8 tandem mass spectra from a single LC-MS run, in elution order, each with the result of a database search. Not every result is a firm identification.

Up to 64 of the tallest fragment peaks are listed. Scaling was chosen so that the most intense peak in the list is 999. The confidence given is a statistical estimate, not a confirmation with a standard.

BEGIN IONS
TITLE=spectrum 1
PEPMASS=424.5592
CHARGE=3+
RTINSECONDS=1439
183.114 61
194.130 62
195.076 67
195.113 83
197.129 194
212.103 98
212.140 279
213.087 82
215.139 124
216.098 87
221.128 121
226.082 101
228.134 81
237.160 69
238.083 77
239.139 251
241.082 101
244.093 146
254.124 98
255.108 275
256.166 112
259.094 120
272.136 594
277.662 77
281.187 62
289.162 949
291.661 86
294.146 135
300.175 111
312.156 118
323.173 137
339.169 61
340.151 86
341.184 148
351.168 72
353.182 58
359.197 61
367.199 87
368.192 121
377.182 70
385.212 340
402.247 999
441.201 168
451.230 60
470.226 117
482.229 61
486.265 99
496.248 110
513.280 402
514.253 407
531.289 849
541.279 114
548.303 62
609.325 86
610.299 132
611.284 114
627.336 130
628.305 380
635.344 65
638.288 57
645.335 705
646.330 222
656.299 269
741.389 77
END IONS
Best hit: [Delta:H(2)C(2)]-TKEEINELNR
P(correct): 0.85
Alternatives: none of these [0.15]
Fragment matches: y2 289.162 | y3 402.247 | y4 531.289 | y5 645.335 | y5++ 323.173 | b2 256.166 | b3 385.212 | b4 514.253 | b5 627.336 | b6 741.389 | y2-NH3 272.136 | y4-H2O 513.280 | y5-NH3 628.305 | b2-NH3 239.139 | b3-H2O 367.199 | b4-H2O 496.248 | b5-H2O 609.325 | int. NE-CO 216.098 | int. NE-H2O 226.082 | int. IN 228.134 | int. EE-H2O 241.082 | int. NE 244.093 | int. EE 259.094

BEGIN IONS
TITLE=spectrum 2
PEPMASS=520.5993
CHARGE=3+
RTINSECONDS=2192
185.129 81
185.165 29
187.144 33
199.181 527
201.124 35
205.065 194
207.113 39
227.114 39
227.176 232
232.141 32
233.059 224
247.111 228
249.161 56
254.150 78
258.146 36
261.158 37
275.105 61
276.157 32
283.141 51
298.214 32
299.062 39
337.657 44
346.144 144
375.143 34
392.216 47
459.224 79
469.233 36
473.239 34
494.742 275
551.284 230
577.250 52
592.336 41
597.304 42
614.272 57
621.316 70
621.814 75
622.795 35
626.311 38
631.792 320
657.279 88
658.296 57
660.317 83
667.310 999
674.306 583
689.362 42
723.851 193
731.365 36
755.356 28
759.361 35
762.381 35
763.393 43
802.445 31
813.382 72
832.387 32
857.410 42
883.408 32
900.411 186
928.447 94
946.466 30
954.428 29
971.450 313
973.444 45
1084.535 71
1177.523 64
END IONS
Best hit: unidentified

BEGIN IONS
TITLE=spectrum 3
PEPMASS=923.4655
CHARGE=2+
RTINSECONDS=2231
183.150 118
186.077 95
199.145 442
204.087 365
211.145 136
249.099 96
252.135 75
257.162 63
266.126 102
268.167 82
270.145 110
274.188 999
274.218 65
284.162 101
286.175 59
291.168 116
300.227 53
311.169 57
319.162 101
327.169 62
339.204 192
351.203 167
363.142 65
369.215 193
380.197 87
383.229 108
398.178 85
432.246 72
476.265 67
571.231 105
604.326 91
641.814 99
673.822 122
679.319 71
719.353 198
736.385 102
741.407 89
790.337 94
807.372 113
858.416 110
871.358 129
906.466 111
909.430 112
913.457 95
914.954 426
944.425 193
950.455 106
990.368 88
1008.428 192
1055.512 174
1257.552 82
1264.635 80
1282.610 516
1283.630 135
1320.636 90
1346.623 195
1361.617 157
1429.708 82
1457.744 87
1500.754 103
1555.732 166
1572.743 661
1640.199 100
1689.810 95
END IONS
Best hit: RGALQGSAWQVSSEDVR
P(correct): 0.25
Alternatives: none of these [0.75]
Fragment matches: y2 274.188 | y12 1320.636 | y16 1689.810 | b8 741.407 | b15 1572.743 | y2-NH3 257.162 | b15-NH3 1555.732 | precursor-NH3++ 914.954

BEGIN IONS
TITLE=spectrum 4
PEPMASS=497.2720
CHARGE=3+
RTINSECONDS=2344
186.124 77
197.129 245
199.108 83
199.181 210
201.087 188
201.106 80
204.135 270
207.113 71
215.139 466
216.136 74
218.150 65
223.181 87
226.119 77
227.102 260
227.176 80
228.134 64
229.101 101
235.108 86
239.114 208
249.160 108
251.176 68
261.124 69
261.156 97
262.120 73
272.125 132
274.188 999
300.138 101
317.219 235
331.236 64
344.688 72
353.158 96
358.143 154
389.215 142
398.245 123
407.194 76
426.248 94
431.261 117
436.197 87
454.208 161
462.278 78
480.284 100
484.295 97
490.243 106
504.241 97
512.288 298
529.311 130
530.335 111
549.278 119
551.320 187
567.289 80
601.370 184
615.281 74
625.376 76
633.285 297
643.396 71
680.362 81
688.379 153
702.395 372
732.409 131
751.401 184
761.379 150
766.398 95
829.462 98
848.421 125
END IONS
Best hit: [Delta:H(2)C(2)]-KLFNLSKEDDVR
P(correct): 0.80
Alternatives: none of these [0.20]
Fragment matches: y2 274.188 | y3 389.215 | y4 504.241 | y5 633.285 | y6 761.379 | y7 848.421 | b4 529.311 | y5-H2O 615.281 | b2-NH3 251.176 | b3-NH3 398.245 | b4-NH3 512.288 | b5-NH3 625.376

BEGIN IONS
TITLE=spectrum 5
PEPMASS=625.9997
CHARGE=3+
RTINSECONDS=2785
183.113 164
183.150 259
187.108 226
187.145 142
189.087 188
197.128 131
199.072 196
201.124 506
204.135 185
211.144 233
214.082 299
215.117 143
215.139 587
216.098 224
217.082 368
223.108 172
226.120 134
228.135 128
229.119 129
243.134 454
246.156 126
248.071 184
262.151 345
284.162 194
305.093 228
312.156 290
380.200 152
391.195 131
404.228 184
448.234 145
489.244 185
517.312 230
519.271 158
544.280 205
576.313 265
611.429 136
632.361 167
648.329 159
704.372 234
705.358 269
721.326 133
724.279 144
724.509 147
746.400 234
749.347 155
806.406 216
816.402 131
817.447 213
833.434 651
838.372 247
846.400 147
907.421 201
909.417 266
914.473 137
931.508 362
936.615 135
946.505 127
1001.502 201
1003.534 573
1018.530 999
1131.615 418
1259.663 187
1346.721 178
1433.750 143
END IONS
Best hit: IESLSSQLSNLQK[Carbamidomethyl]ESR
P(correct): 0.75
Alternatives: none of these [0.25]
Fragment matches: y2 262.151 | y3 391.195 | y4 576.313 | y5 704.372 | y6 817.447 | y7 931.508 | y8 1018.530 | y9 1131.615 | y10 1259.663 | y11 1346.721 | y12 1433.750 | b2 243.134 | y7-NH3 914.473 | y8-NH3 1001.502 | b3-H2O 312.156 | a2 215.139

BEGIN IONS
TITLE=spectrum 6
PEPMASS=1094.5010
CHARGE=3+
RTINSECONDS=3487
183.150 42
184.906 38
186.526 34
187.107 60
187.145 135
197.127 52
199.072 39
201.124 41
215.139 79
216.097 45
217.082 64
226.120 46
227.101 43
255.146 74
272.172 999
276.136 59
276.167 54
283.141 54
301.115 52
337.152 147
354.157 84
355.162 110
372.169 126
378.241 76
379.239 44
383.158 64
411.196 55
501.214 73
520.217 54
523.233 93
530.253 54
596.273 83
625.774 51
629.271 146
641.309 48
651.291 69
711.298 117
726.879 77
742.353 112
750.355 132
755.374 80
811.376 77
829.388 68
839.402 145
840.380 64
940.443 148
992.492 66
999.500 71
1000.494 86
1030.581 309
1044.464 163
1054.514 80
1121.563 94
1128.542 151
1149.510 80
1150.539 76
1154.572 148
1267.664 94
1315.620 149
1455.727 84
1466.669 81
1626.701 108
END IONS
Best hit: AYHEQLSVAEITN[Deamidated]AC[Carbamidomethyl]FEPANQMVKC[Carbamidomethyl]DPR picked at isotope +2
P(correct): 0.70
Alternatives: AYHEQLSVAEITNAC[Carbamidomethyl]FEPANQMVKC[Carbamidomethyl]DPR picked at isotope +3 [0.15]
Either deamidation, or the instrument picked a heavier isotope.
Fragment matches under the best match: y2 272.172 | y11 1315.620 | b3 372.169 | b4 501.214 | b5 629.271 | b6 742.353 | b7 829.388 | b9 999.500 | b10 1128.542 | y2-NH3 255.146 | b3-H2O 354.157 | b7-H2O 811.376 | int. PAN 283.141 | int. PANQMV 641.309 | b9 iso1 1000.494

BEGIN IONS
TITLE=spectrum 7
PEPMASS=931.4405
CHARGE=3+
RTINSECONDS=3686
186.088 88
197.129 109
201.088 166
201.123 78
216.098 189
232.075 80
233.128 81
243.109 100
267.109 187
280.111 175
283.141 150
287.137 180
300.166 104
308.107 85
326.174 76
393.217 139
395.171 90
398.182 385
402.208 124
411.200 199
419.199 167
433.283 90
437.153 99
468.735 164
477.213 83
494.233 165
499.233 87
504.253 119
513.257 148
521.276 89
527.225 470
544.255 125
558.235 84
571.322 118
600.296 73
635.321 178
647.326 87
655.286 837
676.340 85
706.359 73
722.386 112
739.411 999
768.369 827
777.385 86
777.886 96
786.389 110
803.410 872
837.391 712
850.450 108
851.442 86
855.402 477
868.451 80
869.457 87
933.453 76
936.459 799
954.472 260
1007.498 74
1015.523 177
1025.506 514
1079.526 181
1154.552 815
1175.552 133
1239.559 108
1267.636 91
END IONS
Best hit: [Delta:H(2)C(2)]-AYHEQLSVAEITNAC[Carbamidomethyl]FEPANQM[Oxidation]VK
P(correct): 0.90
Fragment matches: y3 393.217 | y4 521.276 | y5 635.321 | y6 706.359 | y7 803.410 | y7++ 402.208 | y9 1079.526 | y10 1239.559 | b3 398.182 | b4 527.225 | b5 655.286 | b6 768.369 | b7 855.402 | b8 954.472 | b9 1025.506 | b9++ 513.257 | b10 1154.552 | b11 1267.636 | b14++ 777.385 | y4-NH3 504.253 | y5-CH4SO 571.322 | y7-CH4SO 739.411 | y7-NH3 786.389 | y8-CH4SO 868.451 | y9-CH4SO 1015.523 | y10-CH4SO 1175.552 | b7-H2O 837.391 | b7-H2O++ 419.199 | b8-H2O 936.459 | b8-H2O++ 468.735 | b9-H2O 1007.498 | a2 233.128 | a4 499.233 | int. NA 186.088 | int. AE 201.088 | int. LS 201.123 | int. TN 216.098 | int. AC[Carbamidomethyl] 232.075 | int. NQ 243.109 | int. HE 267.109 | int. C[Carbamidomethyl]F-CO 280.111 | int. PAN 283.141 | int. TNA 287.137 | int. C[Carbamidomethyl]F 308.107 | int. HEQ 395.171 | int. PANQ 411.200 | int. C[Carbamidomethyl]FE 437.153 | int. YHEQ 558.235 | b14++ iso1 777.886 | y8-CH4SO iso1 869.457

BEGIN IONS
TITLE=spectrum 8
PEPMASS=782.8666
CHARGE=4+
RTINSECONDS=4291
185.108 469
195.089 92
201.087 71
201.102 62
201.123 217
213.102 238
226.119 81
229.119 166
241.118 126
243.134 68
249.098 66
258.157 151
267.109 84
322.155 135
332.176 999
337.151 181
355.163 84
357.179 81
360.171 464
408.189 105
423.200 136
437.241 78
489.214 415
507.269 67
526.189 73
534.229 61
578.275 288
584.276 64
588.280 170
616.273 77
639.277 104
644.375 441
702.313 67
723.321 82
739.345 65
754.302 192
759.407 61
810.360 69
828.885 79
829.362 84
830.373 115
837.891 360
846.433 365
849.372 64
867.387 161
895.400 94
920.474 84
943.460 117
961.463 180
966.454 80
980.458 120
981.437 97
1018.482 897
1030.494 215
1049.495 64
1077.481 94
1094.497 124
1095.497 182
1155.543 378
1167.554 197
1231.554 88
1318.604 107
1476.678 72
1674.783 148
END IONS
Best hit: [Delta:H(2)C(2)]-FWEVISDEHGIDPTGTYHGDSDLQLDR
P(correct): 0.85
Alternatives: none of these [0.15]
Fragment matches: y5 644.375 | y6 759.407 | y7 846.433 | y8 961.463 | y9 1018.482 | y10 1155.543 | y10++ 578.275 | y11 1318.604 | y13 1476.678 | y15 1674.783 | y15++ 837.891 | y16++ 895.400 | y18++ 980.458 | b2 360.171 | b3 489.214 | b4 588.280 | y15-H2O++ 828.885 | a2 332.176 | int. HG 195.089 | int. IS 201.123 | int. EV 229.119 | int. EH-H2O 249.098 | int. EH 267.109 | int. DLQ 357.179 | int. HGID 423.200

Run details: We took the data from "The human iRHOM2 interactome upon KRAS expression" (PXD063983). The sample was prepared from Homo sapiens. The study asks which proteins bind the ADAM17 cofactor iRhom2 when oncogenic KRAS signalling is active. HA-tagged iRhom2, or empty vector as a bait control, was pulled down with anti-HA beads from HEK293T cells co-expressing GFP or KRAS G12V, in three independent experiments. Proteins were digested with trypsin. Precursors were fragmented using HCD; instrument: Q Exactive.